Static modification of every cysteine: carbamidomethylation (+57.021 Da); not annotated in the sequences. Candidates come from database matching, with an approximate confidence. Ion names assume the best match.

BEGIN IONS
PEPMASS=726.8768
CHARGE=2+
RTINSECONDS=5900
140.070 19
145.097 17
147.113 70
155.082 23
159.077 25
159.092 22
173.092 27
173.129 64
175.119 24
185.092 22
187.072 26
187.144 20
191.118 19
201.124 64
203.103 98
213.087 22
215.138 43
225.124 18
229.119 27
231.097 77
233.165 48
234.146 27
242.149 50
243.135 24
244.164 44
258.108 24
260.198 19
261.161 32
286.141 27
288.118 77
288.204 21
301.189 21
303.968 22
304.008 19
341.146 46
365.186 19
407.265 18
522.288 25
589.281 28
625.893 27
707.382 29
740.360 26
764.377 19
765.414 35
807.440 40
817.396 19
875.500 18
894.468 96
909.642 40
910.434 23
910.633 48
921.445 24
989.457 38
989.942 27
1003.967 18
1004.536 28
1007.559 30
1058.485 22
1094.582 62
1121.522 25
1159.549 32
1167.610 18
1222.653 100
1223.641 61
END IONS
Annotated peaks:
mz,ion
1222.65,y11
203.10,a2
894.47,y7
288.12,b3
231.10,b2
147.11,y1
1094.58,y9
341.15,b4-H2O
807.44,y6
1007.56,y8
522.29,y4
258.11,internal-EGA
159.09,immonium W
213.09,b2-H2O
260.20,y2
407.27,y3
Likeliest peptide: TEGASLSWVDFIK
Match confidence: probable, 90%
PTMs: none
Molecular formula: C67H101N15O21
Calculated mass: 1451.7296 Da
Explained intensity: 37%
Backbone bonds with an ion: 10 of 12
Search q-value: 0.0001
From protein: Signal transducer and activator of transcription (STAT2, E1B8Z4)
Neutral mass: 1451.739 Da

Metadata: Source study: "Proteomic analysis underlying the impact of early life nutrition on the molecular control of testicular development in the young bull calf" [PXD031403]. Source species: Bos taurus. The protein sample was treated with trypsin for digestion. Peptides were fragmented with HCD and the spectra were recorded on Q Exactive.